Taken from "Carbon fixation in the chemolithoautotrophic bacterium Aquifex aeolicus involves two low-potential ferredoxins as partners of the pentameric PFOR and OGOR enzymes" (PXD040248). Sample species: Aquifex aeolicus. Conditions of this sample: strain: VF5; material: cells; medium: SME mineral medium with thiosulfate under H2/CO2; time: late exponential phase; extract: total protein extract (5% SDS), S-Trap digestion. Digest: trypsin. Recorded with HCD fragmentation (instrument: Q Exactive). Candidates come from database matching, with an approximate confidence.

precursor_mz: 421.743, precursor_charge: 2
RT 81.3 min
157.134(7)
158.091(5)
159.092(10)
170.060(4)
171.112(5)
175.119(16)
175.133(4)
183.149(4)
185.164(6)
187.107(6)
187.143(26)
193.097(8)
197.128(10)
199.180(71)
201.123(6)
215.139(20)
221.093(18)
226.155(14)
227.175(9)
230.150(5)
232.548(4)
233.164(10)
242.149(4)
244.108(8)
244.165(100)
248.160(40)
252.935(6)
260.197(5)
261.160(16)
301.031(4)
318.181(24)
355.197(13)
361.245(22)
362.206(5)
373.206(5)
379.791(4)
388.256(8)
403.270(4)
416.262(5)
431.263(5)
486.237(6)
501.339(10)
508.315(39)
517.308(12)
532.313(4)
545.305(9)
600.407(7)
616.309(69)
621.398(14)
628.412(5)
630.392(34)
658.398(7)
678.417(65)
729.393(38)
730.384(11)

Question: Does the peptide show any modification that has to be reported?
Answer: Negative.

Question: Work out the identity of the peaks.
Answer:
244.165 y2
373.206 y3
616.309 y5
729.393 y6
227.175 b2
226.155 y2-H2O
355.197 y3-H2O
199.180 a2
486.237 int LGWE
159.092 W immonium

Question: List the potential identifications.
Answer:
1. LLGWEPK | 95%

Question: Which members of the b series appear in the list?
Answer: b2.

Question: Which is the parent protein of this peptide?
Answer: Nucleotide sugar epimerase (nse, O67354), residues 289 to 295.